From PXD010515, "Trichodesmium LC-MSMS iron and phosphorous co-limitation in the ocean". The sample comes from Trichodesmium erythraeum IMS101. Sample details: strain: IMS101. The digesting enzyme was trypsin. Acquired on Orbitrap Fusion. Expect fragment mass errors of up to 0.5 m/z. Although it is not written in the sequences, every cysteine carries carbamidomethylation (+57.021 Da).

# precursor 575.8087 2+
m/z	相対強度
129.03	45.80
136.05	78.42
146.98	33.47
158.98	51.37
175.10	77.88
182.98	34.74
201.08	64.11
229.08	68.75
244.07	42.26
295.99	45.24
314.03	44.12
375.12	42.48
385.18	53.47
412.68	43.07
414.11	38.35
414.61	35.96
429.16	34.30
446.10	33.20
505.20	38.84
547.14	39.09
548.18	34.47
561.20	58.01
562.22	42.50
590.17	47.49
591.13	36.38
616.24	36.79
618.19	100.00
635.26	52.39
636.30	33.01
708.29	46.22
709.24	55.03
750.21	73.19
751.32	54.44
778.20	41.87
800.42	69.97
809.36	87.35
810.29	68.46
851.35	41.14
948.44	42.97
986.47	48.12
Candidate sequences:
  DLLTFTSTPR (confidence 99%)
Modifications: none | Formula: C51H83N13O17 | Theoretical neutral mass: 1149.6030 Da | Matched intensity: 22% | Bond coverage: 5 of 9 | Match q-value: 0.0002 | Precursor neutral mass: 1149.603 Da
What each peak is:
- y1, 175.10
- a2, 201.08
- b2, 229.08
- y5, 561.20
- b5, 590.17
- y6, 708.29
- y7, 809.36